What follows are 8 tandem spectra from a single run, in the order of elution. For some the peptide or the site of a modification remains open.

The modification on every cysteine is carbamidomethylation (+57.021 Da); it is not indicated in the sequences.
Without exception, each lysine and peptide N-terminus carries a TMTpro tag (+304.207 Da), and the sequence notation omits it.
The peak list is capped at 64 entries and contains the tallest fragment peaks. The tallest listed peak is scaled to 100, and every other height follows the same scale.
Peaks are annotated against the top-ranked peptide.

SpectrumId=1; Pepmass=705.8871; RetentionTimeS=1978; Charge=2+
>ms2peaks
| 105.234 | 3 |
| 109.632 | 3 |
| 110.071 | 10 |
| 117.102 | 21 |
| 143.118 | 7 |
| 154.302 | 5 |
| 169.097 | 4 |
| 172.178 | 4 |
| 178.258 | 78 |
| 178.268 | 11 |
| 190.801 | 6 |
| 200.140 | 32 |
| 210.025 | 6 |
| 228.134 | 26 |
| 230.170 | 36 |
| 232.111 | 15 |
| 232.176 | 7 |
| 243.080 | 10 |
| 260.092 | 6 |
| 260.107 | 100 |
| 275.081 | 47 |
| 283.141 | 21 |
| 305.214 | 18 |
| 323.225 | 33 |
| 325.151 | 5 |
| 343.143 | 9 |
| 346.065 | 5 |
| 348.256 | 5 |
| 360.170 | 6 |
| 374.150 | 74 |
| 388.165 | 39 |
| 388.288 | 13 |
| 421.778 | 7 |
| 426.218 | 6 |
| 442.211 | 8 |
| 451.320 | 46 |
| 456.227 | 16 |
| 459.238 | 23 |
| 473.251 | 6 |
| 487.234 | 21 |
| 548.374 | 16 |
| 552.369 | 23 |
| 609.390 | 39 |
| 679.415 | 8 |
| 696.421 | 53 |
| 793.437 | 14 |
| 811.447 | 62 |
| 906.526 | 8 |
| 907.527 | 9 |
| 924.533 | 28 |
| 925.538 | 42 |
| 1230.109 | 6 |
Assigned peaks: -
Interpretation: unassigned
Precursor neutral mass: 1409.760 Da

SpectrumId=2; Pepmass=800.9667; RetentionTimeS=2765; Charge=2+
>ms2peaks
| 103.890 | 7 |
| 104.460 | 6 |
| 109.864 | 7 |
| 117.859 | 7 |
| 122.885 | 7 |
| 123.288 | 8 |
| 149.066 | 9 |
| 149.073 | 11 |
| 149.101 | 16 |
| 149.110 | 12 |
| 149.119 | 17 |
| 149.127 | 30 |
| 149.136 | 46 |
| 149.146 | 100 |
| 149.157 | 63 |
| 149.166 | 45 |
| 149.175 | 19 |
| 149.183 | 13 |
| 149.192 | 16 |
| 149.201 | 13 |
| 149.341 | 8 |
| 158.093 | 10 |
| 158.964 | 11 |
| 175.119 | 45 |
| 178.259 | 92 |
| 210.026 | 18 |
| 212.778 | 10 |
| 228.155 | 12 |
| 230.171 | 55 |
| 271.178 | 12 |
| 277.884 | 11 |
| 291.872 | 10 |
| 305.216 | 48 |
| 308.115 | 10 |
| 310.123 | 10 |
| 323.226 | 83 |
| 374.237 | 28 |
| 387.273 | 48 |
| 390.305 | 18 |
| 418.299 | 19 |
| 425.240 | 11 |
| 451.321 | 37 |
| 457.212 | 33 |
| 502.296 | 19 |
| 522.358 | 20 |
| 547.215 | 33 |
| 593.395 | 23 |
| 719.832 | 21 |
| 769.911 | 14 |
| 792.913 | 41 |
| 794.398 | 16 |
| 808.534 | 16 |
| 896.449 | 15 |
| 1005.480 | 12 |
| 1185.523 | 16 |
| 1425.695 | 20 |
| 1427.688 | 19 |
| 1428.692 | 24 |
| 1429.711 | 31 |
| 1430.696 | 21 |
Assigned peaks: -
Interpretation: not identified
Precursor neutral mass: 1599.919 Da

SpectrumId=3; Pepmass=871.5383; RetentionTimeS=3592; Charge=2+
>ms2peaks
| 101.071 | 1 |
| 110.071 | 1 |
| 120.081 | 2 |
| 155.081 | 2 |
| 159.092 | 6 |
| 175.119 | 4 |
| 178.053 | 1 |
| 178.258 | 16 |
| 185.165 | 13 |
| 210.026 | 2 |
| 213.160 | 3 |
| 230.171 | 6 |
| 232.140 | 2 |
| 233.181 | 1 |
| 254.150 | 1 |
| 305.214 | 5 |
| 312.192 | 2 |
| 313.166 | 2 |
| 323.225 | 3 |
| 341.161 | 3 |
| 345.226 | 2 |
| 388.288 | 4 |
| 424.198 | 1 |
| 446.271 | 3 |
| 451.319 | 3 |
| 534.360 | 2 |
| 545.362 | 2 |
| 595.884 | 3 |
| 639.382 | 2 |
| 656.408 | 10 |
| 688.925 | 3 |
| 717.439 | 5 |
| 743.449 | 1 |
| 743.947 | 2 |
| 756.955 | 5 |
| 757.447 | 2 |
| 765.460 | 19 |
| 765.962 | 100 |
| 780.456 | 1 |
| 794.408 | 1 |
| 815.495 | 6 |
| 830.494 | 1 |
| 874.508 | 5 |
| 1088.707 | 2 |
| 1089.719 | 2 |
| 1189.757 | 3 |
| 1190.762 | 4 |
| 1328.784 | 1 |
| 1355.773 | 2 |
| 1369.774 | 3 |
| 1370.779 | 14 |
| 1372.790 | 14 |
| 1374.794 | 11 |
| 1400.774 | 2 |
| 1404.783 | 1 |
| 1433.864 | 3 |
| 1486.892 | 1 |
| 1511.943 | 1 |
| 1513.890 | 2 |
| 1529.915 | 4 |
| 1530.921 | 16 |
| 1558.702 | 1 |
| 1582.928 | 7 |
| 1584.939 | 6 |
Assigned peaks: -
Interpretation: no confident match
Precursor neutral mass: 1741.062 Da

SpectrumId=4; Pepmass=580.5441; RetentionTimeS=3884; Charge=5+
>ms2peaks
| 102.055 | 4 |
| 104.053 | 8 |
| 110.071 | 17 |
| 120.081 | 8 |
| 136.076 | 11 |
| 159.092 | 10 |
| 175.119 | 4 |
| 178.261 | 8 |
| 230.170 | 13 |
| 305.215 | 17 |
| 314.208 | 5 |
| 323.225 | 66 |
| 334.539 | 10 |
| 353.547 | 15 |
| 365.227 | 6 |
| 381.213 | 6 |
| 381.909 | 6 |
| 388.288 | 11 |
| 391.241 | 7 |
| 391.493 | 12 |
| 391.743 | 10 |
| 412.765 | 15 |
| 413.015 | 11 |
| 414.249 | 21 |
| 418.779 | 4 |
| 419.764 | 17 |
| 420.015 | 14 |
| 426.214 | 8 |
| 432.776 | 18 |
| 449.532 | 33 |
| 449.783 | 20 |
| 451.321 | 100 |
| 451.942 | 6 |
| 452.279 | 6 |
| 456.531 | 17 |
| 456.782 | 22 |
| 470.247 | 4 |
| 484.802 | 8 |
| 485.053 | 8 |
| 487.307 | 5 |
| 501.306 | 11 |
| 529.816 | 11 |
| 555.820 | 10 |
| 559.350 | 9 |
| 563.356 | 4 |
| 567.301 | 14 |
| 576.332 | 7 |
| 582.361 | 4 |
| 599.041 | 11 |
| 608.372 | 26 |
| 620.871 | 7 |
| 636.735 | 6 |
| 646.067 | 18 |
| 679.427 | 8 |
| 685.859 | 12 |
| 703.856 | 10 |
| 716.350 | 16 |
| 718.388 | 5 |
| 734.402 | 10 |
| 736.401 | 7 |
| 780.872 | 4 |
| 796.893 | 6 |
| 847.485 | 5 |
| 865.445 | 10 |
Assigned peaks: -
Interpretation: unidentified
Precursor neutral mass: 2897.684 Da

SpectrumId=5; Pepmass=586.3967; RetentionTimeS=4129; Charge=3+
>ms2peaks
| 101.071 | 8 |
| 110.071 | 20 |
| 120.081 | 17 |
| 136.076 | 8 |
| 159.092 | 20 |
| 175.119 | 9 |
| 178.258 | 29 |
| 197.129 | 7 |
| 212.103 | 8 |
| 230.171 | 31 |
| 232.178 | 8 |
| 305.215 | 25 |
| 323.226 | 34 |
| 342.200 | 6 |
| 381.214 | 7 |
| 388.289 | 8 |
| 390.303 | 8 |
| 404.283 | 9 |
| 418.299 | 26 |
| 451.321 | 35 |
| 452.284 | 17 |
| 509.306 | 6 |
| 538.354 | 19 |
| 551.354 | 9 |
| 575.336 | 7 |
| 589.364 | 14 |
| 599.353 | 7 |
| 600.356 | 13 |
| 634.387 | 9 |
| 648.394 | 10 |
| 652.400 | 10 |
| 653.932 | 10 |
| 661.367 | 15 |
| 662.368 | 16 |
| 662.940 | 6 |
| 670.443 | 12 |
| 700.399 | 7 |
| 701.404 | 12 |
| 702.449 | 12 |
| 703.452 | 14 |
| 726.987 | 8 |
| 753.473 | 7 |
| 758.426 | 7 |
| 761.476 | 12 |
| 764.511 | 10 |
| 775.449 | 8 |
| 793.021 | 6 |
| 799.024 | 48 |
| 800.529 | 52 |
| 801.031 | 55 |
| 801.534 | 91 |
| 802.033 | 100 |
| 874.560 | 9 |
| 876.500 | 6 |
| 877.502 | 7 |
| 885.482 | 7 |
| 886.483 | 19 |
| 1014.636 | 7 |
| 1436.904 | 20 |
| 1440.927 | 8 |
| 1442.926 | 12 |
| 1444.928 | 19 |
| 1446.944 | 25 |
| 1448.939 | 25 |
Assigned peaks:
m/z 451.321: y1
m/z 648.394: b3
m/z 761.476: b4
m/z 874.560: b5
m/z 653.932: b6(2+)
m/z 305.215: tag ion
Interpretation: TIELLKK
Confidence: possible
Runners-up: ITELLKK [unlikely]
Precursor neutral mass: 1756.168 Da

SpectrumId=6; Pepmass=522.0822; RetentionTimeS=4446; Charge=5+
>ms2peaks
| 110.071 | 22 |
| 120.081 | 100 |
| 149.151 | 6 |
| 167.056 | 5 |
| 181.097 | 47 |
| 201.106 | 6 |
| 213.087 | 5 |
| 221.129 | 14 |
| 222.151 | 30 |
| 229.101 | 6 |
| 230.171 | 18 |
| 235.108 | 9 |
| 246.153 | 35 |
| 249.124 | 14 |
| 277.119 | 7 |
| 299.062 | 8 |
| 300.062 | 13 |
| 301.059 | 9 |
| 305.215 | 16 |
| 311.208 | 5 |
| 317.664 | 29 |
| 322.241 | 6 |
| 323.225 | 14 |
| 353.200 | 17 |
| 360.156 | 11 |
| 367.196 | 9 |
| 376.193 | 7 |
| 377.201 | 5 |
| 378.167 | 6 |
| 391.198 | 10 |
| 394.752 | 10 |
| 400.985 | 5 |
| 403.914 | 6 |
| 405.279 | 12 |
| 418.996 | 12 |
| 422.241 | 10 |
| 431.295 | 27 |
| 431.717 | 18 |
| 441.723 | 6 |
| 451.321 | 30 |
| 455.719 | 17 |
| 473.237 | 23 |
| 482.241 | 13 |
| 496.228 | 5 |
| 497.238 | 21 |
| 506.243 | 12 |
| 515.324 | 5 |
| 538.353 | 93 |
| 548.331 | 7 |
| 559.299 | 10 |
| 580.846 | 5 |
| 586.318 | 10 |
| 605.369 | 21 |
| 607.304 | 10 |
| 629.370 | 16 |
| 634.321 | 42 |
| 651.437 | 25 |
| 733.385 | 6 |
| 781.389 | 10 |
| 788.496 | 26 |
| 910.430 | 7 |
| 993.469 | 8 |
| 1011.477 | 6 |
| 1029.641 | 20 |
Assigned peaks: -
Interpretation: not identified
Precursor neutral mass: 2605.375 Da

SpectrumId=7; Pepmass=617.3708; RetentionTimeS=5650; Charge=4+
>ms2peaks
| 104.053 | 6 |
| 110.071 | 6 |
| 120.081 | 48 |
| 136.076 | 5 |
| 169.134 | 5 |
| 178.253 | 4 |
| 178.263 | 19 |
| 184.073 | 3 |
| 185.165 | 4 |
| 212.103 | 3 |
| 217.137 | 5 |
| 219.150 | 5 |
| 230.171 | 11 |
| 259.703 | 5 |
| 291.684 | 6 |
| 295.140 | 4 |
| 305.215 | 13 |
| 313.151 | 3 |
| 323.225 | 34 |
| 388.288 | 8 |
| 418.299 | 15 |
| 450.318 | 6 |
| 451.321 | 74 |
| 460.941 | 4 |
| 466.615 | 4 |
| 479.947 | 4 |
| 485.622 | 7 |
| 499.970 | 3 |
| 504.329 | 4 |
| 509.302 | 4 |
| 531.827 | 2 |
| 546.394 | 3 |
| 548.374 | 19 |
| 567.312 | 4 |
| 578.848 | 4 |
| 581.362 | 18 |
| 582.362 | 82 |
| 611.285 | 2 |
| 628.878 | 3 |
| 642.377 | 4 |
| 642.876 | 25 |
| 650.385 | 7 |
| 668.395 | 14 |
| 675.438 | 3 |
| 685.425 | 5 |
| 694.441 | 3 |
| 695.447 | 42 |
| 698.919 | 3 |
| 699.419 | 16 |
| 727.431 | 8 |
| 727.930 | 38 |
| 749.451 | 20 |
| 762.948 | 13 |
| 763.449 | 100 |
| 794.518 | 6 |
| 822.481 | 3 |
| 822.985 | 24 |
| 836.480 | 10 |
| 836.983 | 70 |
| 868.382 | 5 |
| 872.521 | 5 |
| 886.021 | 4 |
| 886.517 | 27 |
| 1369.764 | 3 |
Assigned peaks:
m/z 451.321: y1
m/z 582.362: y2
m/z 291.684: y2(2+)
m/z 695.447: y3
m/z 872.521: y11(2+)
m/z 418.299: b1
m/z 822.481: b11(2+)
m/z 886.517: b12(2+)
m/z 104.053: imm(M)
m/z 120.081: imm(F)
m/z 305.215: tag ion
Interpretation: LGFTGSTSVGKQIMK
Confidence: likely
Precursor neutral mass: 2465.454 Da

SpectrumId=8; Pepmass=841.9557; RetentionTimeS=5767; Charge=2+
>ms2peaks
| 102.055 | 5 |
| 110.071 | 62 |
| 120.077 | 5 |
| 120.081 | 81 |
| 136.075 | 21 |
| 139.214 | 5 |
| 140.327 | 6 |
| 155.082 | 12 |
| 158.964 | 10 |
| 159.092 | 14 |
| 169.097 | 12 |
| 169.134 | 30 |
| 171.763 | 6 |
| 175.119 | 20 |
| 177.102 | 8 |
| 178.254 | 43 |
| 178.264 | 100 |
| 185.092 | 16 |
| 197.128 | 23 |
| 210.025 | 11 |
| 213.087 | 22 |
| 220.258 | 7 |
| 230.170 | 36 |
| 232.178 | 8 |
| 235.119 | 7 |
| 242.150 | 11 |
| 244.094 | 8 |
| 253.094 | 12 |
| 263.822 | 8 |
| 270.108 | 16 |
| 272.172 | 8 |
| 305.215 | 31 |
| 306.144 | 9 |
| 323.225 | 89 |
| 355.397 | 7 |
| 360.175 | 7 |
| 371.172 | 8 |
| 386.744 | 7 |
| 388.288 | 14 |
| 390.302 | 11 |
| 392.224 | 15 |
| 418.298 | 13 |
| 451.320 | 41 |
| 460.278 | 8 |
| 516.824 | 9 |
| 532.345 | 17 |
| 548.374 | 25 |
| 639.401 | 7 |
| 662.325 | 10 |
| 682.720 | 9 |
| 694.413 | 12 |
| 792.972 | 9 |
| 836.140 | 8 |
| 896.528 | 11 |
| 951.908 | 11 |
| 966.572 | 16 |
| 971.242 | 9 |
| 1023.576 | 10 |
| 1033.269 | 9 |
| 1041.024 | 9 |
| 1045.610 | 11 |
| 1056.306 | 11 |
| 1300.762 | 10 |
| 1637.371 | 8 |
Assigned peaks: -
Interpretation: unidentified
Precursor neutral mass: 1681.897 Da

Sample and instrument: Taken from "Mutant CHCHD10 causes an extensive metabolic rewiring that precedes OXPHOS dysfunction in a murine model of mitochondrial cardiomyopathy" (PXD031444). The analysed material came from Mus musculus. Sample details: material: heart. The peptides result from digestion with trypsin. Spectra from Orbitrap Fusion Lumos, fragmentation method HCD.